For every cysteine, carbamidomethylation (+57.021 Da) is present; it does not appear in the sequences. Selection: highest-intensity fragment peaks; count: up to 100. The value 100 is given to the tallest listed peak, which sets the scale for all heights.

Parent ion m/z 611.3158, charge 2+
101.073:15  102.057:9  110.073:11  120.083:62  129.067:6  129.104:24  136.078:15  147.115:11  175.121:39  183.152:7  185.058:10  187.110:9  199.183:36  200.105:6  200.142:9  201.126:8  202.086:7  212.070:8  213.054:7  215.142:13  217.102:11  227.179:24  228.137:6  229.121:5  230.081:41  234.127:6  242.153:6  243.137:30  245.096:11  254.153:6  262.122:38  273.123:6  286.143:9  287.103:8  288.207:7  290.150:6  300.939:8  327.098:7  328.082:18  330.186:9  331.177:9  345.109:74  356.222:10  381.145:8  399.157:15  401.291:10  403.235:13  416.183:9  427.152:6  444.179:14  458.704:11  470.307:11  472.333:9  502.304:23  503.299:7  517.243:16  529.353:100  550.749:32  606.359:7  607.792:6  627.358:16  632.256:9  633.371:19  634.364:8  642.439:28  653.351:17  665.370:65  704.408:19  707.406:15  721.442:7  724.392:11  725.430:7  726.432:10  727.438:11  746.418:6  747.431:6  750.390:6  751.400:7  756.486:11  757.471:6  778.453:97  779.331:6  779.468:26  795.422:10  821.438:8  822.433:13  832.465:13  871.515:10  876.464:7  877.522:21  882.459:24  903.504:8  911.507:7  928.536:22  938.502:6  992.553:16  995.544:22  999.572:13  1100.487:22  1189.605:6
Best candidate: DNDVLYVLDR
Confidence: very high, 99%
Next best: none found
Modified residues: none; Molecular formula: C53H84N14O19; Precursor error: +10.9 ppm; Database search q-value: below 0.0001; Precursor neutral mass: 1220.617 Da; Residues whose order the peaks leave open: D1-N2
Assigned peaks:
136.078: immonium Y
175.121: y1
202.086: a2
212.070: b2-H2O
213.054: b2-NH3
230.081: b2
273.123: y2-NH3
290.150: y2
327.098: b3-H2O
328.082: b3-NH3
345.109: b3
403.235: y3
416.183: a4
427.152: b4-NH3
444.179: b4
502.304: y4
665.370: y5
778.453: y6
877.522: y7
992.553: y8
Likely interfering peptide: KLLDYAQAGDNIGALLR [z=3] - y2 288.207, y3 401.291, b4 470.307, y4 472.333, y5 529.353, b5 633.371, y6 642.439, b6 704.408, y7 756.486, b7 832.465, y8 871.515, b8 903.504, y9 928.536, y10 999.572, b11 1189.605

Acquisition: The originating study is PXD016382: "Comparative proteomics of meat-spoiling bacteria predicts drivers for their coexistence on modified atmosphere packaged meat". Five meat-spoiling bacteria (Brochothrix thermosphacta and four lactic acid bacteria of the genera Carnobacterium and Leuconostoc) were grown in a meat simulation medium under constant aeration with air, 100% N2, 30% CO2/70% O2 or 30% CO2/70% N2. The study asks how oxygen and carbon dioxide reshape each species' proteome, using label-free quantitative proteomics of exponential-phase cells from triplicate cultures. Recorded for this sample: material: bacterial cells; medium: meat simulation medium; time: exponential growth phase. The enzyme used for digestion was trypsin. How were the spectra acquired? On Q Exactive HF-X, using HCD.